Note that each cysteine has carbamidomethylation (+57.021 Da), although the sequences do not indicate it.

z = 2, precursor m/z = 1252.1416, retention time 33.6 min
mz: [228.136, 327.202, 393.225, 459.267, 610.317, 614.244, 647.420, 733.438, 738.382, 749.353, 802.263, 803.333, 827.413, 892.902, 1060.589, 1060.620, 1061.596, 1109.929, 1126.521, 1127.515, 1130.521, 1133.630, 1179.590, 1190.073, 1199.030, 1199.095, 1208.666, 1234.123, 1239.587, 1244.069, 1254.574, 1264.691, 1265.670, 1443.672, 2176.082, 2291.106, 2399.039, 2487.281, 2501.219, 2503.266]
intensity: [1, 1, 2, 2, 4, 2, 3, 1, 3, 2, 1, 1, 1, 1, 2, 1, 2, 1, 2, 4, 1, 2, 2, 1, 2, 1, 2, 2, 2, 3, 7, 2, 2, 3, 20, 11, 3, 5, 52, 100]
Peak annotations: 327.202 is b3, 610.317 is b6, 733.438 is y7, 738.382 is b7, 1060.589 is y10, 1061.596 is y10 isotope, 1126.521 is b11, 1239.587 is b12, 1264.691 is y12, 1443.672 is b14, 2291.106 is y22, 2503.266 is prec
Putative peptide: VINPGEQSDGELGFPETSSSLVLK - probable, 90%
Mods: none
Formula: C109H175N27O40
Theoretical neutral mass: 2502.2490 Da
Intensity explained: 51%
Bonds covered: 8 of 23
Protein: Protein prune homolog 2 (Prune2, Q52KR3)
Observed mass: 2502.269 Da

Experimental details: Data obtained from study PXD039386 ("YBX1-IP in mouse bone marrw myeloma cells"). This sample is of Mus musculus origin. Recorded for this sample: material: bone marrow myeloma cells; treatment: immunoprecipitation with anti-YBX1 antibody; extract: YBX1 immunoprecipitate, in-gel trypsin digest. The digesting enzyme was trypsin. Run on Q Exactive HF, fragmented with CID.